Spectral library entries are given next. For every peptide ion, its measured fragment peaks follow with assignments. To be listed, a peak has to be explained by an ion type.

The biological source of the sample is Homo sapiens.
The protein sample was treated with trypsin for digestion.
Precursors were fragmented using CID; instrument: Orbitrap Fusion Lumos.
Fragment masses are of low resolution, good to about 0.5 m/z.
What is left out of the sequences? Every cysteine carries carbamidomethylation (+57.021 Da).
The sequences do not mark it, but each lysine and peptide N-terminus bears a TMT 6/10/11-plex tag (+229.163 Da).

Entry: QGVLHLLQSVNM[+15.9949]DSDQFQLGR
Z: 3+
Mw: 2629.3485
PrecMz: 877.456
mz_values: [382.7,439.2,496.1,560.1,603.5,627.4,644.0,710.2,764.4,840.8,941.8,950.5,990.6,1006.5,1065.6,1118.6,1143.7,1200.4,1326.7,1512.6]
intensity_values: [574,230,412,979,516,259,940,416,400,472,219,184,270,554,297,222,540,999,323,301]
annotation: ["b_5 2+","b_6 2+","b_7 2+","b_8 2+","b_9 2+","b_4","b_10-H2O 2+","b_11 2+","b_5","b_13 2+","b_15 2+","y_8","b_7","b_16 2+","y_9","b_8","b_18 2+","b_19 2+","y_11","y_13"]
Assignment confidence: 99%

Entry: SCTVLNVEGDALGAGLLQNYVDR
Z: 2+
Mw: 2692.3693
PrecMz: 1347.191
mz_values: [578.3,579.3,677.4,678.3,790.4,791.5,904.4,907.5,908.5,1003.6,1004.6,1077.6,1132.6,1133.6,1148.6,1189.7,1190.6,1205.6,1206.6,1287.6,1288.6,1304.6,1305.6,1318.7,1372.7,1375.6,1376.7,1389.7,1488.7,1489.8,1545.8,1546.8,1561.8,1616.8,1617.8,1690.7,1786.9,1787.9,1789.9,1904.0]
intensity_values: [170,68,404,121,272,140,520,162,84,384,235,246,579,327,108,118,92,543,486,109,108,999,899,143,83,181,156,956,292,324,128,148,447,166,145,261,74,101,96,123]
annotation: ["b_3","b_3 isotope","b_4","b_4 isotope","b_5","b_5 isotope","b_6","y_7","y_7 isotope","b_7","b_7 isotope","y_9","b_8","b_8 isotope","y_10","b_9","b_9 isotope","y_11","y_11 isotope","b_10-NH3","b_10-NH3 isotope","b_10","b_10 isotope","y_12","y_13-NH3","b_11","b_11 isotope","y_13","b_12","b_12 isotope","b_13","b_13 isotope","y_15","b_14","b_14 isotope","y_16","b_16","b_16 isotope","y_17","y_18"]
Assignment confidence: 99%

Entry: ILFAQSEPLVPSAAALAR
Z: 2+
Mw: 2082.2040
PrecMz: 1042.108
mz_values: [315.3,343.2,430.3,456.4,575.3,603.5,674.4,738.5,739.5,756.5,757.5,774.6,802.5,803.5,855.5,871.5,889.5,890.6,968.6,990.6,1000.6,1018.6,1019.6,1065.7,1066.7,1115.6,1176.6,1194.7,1195.6,1228.7,1263.6,1281.7,1282.7,1299.8,1310.7,1327.8,1328.6,1391.7,1392.7,1393.8,1409.8,1410.8,1480.8,1481.6,1627.9,1628.9,1653.9,1740.9,1742.0,1909.1]
intensity_values: [26,70,17,187,41,203,185,15,27,707,73,36,254,33,85,30,188,23,27,80,208,760,69,999,150,34,40,170,24,145,28,363,58,47,19,471,49,40,85,16,221,37,263,50,238,29,19,163,41,21]
annotation: ["a_1","b_1","y_4","b_2","a_3","b_3","b_4","y_8-H2O","y_8-NH3","y_8","y_8 isotope","a_5","b_5","b_5 isotope","y_9","b_6-H2O","b_6","b_6 isotope","y_10","a_7","b_7-H2O","b_7","b_7 isotope","y_11","y_11 isotope","b_8","y_12-H2O","y_12","y_12 isotope","b_9","y_13-H2O","y_13","y_13 isotope","a_10","b_10-NH3","b_10","b_10 isotope","y_14-H2O","y_14-NH3","y_14-NH3 isotope","y_14","y_14 isotope","y_15","y_15 isotope","y_16","y_16 isotope","b_14","y_17","y_17 isotope","b_17"]
Assignment confidence: 99%